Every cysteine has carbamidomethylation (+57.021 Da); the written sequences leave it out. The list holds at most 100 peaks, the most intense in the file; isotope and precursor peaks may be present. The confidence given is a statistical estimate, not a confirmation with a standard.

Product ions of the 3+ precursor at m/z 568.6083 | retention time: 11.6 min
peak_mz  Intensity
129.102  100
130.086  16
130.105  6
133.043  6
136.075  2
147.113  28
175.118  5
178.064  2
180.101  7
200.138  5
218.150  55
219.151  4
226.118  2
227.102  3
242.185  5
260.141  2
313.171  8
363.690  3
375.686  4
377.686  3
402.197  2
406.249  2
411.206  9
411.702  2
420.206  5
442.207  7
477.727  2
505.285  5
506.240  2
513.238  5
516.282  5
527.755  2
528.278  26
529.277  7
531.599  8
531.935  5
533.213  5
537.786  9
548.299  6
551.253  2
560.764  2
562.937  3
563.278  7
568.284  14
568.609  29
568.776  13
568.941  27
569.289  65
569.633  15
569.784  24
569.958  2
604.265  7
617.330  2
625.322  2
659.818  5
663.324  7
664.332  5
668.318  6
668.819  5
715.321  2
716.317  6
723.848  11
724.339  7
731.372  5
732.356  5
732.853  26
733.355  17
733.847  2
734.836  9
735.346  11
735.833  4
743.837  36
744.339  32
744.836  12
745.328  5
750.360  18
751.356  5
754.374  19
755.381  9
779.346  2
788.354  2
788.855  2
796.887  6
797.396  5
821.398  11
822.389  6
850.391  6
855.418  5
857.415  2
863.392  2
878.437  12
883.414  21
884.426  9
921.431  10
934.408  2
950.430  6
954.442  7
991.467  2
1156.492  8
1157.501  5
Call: LREEPEEASDKSDAK
P(correct): 0.99
Calculated mass: 1702.8010 Da; Share of listed intensity explained: 57%; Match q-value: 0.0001; Residues whose order the peaks leave open: L1-E4, S12-D13
Explained peaks:
- y_1, 147.113
- y_2, 218.150
- y_4, 420.206
- y_5, 548.299
- y_6, 663.324
- y_7, 750.360
- y_7²⁺, 375.686
- y_8, 821.398
- y_8²⁺, 411.206
- y_9, 950.430
- b_4, 528.278
- b_5, 625.322
- b_5²⁺, 313.171
- b_6, 754.374
- b_6²⁺, 377.686
- b_7, 883.414
- b_7²⁺, 442.207
- b_8, 954.442
- b_8²⁺, 477.727
- b_10, 1156.492
- b_13²⁺, 743.837
- b_14²⁺, 779.346
- y_1-H2O, 129.102
- y_1-NH3, 130.086
- y_2-H2O, 200.138
- y_4-H2O, 402.197
- y_7-H2O, 732.356
- b_13-H2O²⁺, 734.836
- a_7, 855.418
- precursor-NH3³⁺, 562.937
- precursor³⁺, 568.609
- int. EP, 227.102
- y_1-H2O+i, 130.105
- y_2+i, 219.151
- b_4+i, 529.277
- precursor³⁺+i, 568.941
- y_6+i, 664.332
- b_13²⁺+i, 744.339
- b_13²⁺+2i, 744.836
- b_6+i, 755.381
- b_10+i, 1157.501

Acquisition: Proteolysis was carried out with trypsin.